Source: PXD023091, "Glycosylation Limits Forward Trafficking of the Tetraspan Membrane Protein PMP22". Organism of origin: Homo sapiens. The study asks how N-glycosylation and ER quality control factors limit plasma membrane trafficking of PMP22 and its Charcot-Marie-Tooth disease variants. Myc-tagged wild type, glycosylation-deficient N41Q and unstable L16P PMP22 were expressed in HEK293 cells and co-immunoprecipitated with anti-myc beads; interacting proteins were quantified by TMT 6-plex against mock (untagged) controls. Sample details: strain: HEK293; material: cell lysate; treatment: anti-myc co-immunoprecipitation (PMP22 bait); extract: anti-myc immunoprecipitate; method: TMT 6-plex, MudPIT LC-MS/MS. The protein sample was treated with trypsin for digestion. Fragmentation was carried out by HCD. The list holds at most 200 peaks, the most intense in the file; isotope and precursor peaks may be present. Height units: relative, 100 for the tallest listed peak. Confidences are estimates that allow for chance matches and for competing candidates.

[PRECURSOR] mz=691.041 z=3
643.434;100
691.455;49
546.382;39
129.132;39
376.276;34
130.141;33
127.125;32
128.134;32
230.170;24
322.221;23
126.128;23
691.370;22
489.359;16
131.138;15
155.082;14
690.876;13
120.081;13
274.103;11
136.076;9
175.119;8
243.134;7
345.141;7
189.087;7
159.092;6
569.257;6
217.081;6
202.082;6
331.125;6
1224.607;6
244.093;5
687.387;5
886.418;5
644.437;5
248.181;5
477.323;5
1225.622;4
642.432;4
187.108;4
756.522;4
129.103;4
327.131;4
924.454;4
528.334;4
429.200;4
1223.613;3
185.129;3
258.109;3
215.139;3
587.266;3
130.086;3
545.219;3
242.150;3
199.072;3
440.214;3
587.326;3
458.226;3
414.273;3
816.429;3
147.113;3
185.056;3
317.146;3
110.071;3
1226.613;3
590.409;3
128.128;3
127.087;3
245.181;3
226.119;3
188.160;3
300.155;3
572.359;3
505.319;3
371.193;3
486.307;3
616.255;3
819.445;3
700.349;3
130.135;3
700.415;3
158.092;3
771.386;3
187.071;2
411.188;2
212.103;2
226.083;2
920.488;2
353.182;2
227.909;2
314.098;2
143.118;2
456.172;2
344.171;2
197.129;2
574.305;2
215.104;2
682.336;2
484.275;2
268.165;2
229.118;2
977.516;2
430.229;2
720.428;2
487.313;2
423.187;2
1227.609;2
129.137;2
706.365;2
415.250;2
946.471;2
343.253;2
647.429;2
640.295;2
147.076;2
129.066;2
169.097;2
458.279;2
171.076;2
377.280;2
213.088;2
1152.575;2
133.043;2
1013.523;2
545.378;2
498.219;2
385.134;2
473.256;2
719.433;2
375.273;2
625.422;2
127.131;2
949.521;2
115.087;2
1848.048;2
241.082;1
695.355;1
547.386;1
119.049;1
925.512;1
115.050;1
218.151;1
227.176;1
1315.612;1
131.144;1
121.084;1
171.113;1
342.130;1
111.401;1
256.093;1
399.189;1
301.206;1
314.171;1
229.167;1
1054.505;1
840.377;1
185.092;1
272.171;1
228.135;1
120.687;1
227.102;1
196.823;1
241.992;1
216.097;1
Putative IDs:
* SEGALELADVSNELPGLK[TMT6plex] - 99%
Molecular formula: C87[13C]4H152N21[15N]O32 | Calculated mass: 2070.1048 Da | Intensity explained: 65% | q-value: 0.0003 | Observed mass: 2070.101 Da | Stretches of unproven order: S1-E2, V10-E13
Ions assigned:
m/z 126.13: reporter ion
m/z 127.09: int(PG-CO)
m/z 127.13: reporter ion
m/z 127.13: reporter ion
m/z 128.13: reporter ion
m/z 128.13: reporter ion
m/z 129.07: int(GA)
m/z 129.13: reporter ion
m/z 129.14: reporter ion
m/z 130.14: reporter ion
m/z 130.14: reporter ion
m/z 131.14: reporter ion
m/z 131.14: reporter ion
m/z 143.12: int(GL-CO)
m/z 155.08: int(PG)
m/z 169.10: int(VS-H2O)
m/z 171.11: int(GL)
m/z 185.13: int(AL)
m/z 187.07: int(EG)
m/z 187.11: int(VS)
m/z 189.09: a2
m/z 199.07: b2-H2O
m/z 202.08: int(SN)
m/z 215.10: int(DV)
m/z 215.14: int(LE-CO)
m/z 216.10: int(NE-CO)
m/z 217.08: b2
m/z 226.08: int(NE-H2O)
m/z 230.17: whole tag
m/z 242.15: int(GAL)
m/z 243.13: int(LE)
m/z 244.09: int(NE)
m/z 245.18: y2²⁺
m/z 256.09: b3-H2O
m/z 258.11: int(EGA)
m/z 268.17: int(LPG)
m/z 274.10: b3
m/z 300.16: int(LAD)
m/z 314.17: int(ALE)
m/z 317.15: a4
m/z 322.22: y4²⁺
m/z 327.13: b4-H2O
m/z 331.13: int(SNE)
m/z 345.14: b4
m/z 371.19: int(EGAL)
m/z 376.28: y1
m/z 377.28: y1+i
m/z 429.20: int(ELAD)
m/z 430.23: a5
m/z 440.21: b5-H2O
m/z 458.23: b5
m/z 489.36: y2
m/z 546.38: y3
m/z 547.39: y3+i
m/z 569.26: b6-H2O
m/z 587.27: b6
m/z 625.42: y4-H2O
m/z 643.43: y4
m/z 644.44: y4+i
m/z 682.34: b7-H2O
m/z 700.35: b7
m/z 756.52: y5
m/z 771.39: b8
m/z 886.42: b9
m/z 1054.51: b11-H2O
m/z 1315.61: b13